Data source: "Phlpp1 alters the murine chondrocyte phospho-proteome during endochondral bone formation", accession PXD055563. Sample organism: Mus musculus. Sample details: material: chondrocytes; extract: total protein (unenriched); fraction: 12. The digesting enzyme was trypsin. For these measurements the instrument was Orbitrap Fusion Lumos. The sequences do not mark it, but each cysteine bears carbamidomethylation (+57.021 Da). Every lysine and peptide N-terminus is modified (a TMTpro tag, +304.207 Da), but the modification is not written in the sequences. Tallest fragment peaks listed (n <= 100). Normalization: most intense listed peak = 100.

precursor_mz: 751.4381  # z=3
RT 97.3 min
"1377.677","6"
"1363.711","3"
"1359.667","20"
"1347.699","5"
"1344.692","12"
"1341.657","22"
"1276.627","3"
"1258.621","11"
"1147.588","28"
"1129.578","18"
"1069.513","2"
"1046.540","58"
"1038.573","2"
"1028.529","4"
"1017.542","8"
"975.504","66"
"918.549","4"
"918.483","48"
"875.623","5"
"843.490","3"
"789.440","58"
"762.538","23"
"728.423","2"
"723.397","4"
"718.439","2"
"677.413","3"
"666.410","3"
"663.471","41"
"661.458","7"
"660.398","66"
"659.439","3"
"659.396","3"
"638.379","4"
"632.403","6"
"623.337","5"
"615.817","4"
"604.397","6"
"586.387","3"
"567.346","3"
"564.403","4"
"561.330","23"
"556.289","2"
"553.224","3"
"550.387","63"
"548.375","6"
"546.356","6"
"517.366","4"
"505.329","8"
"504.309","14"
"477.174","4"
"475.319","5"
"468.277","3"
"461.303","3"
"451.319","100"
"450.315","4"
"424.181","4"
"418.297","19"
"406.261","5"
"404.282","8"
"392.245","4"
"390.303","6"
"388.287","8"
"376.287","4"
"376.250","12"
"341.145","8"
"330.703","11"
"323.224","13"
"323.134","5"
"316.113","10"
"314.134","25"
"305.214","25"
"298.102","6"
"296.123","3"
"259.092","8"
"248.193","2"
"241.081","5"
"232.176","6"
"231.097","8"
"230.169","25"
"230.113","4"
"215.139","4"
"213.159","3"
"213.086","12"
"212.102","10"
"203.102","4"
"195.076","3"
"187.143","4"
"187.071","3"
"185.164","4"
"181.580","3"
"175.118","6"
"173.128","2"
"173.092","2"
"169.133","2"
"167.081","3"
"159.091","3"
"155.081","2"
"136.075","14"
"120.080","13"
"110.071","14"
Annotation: 451.319 (y1 +K); 550.387 (y2 +V); 663.471 (y3 +L); 762.538 (y4 +V); 875.623 (y5 +L); 376.250 (b1 +A); 504.309 (b2 +Q); 561.330 (b3 +G); 660.398 (b4 +V); 789.440 (b5 +E); 918.483 (b6 +E); 975.504 (b7 +G); 1046.540 (b8 +A); 1147.588 (b9 +T); 1276.627 (b10 +E); 1377.677 (b11 +T); 659.396 (y10-NH3++); 1028.529 (b8-H2O); 1129.578 (b9-H2O); 1258.621 (b10-H2O); 1359.667 (b11-H2O); 632.403 (a4); 155.081 (internal-AT-H2O); 173.092 (internal-AT); 185.164 (internal-LV-CO); 187.071 (internal-EG); 187.143 (internal-TL-CO); 203.102 (internal-TE-CO); 212.102 (internal-GAT-H2O); 213.086 (internal-TE-H2O); 213.159 (internal-LV); 215.139 (internal-TL); 230.113 (internal-GAT); 231.097 (internal-TE); 241.081 (internal-EE-H2O); 259.092 (internal-EE); 298.102 (internal-EEG-H2O); 316.113 (internal-EEG); 305.214 (cleaved tag)
Proposed peptide: AQGVEEGATETLVLVK [99%]
Monoisotopic mass: 2251.2921 Da
Intensity explained: 67%
From protein: Inactive tyrosine-protein kinase 7 (Ptk7, Q8BKG3)
Observed mass: 2251.292 Da
Order not fixed by the main ion series: none